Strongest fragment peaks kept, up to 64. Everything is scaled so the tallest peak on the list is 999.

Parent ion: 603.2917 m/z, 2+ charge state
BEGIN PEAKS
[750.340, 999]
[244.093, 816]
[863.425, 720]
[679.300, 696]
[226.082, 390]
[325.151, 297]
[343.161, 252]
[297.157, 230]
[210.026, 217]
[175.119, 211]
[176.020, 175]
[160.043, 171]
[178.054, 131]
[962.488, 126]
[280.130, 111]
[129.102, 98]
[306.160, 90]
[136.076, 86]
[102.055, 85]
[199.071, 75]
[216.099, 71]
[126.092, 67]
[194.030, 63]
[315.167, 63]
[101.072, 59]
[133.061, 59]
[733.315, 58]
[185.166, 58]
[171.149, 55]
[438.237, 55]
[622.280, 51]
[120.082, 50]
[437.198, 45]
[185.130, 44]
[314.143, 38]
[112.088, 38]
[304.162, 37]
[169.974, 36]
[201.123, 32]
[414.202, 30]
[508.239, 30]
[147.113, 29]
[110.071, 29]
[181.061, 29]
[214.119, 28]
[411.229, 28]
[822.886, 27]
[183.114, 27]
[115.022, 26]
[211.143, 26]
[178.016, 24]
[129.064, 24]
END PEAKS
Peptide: ENVLAGNAMMR, 0.99
PTMs: none; Molecular formula: C48H84N16O16S2; Theoretical neutral mass: 1204.5693 Da; Explained intensity: 72%; Bonds covered: 9 of 10; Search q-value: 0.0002
Matched peaks: AG-CO internal = 101.07 | a1 = 102.06 | immonium R-NH3 = 112.09 | AG internal = 129.06 | y1 = 175.12 | LA internal = 185.13 | NV internal = 214.12 | a2 = 216.10 | b2-H2O = 226.08 | b2 = 244.09 | y2 = 306.16 | AGNA internal = 314.14 | a3 = 315.17 | b3-H2O = 325.15 | b3 = 343.16 | y3 = 437.20 | b4-H2O = 438.24 | y4 = 508.24 | y5 = 622.28 | y6 = 679.30 | y7-NH3 = 733.32 | y7 = 750.34 | y8 = 863.43 | y9 = 962.49

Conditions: The protease here was trypsin. Instrument | Orbitrap Fusion. The software merged each recognised isotope cluster into one peak at charge 1.